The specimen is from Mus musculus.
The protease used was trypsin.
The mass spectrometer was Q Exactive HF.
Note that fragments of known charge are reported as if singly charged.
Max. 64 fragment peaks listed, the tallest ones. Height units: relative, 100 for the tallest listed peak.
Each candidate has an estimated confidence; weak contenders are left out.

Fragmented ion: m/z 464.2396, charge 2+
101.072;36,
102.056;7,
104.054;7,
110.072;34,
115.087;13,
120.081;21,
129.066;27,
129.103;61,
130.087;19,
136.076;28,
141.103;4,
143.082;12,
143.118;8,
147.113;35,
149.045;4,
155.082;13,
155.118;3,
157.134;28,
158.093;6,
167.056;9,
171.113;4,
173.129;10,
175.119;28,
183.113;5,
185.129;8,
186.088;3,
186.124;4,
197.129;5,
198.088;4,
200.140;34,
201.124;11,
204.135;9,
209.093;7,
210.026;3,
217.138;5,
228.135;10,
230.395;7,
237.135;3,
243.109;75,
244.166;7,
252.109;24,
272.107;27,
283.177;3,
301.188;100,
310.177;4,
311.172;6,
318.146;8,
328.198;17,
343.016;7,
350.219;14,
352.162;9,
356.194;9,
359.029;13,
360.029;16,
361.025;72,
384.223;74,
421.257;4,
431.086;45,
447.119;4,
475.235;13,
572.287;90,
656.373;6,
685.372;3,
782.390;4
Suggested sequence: GANLPC[Propionamide]PGK, 90%
Modifications: propionamide on C6
Matched intensity: 42%
Measured neutral mass: 926.465 Da
Fragment annotation:
101.072;36 a2,
102.056;7 unknown,
104.054;7 unknown,
110.072;34 unknown,
115.087;13 unknown,
120.081;21 unknown,
129.066;27 b2,
129.103;61 y1-18,
130.087;19 y1-17,
136.076;28 unknown,
141.103;4 unknown,
143.082;12 unknown,
143.118;8 unknown,
147.113;35 y1,
149.045;4 unknown,
155.082;13 unknown,
155.118;3 unknown,
157.134;28 unknown,
158.093;6 unknown,
167.056;9 unknown,
171.113;4 unknown,
173.129;10 unknown,
175.119;28 unknown,
183.113;5 unknown,
185.129;8 unknown,
186.088;3 unknown,
186.124;4 y2-18,
197.129;5 unknown,
198.088;4 unknown,
200.140;34 unknown,
201.124;11 unknown,
204.135;9 y2,
209.093;7 unknown,
210.026;3 unknown,
217.138;5 unknown,
228.135;10 unknown,
230.395;7 unknown,
237.135;3 unknown,
243.109;75 b3,
244.166;7 unknown,
252.109;24 unknown,
272.107;27 unknown,
283.177;3 y3-18,
301.188;100 y3,
310.177;4 unknown,
311.172;6 unknown,
318.146;8 unknown,
328.198;17 a4,
343.016;7 unknown,
350.219;14 unknown,
352.162;9 unknown,
356.194;9 b4,
359.029;13 unknown,
360.029;16 unknown,
361.025;72 unknown,
384.223;74 unknown,
421.257;4 unknown,
431.086;45 unknown,
447.119;4 unknown,
475.235;13 y4,
572.287;90 y5,
656.373;6 unknown,
685.372;3 y6,
782.390;4 y7-17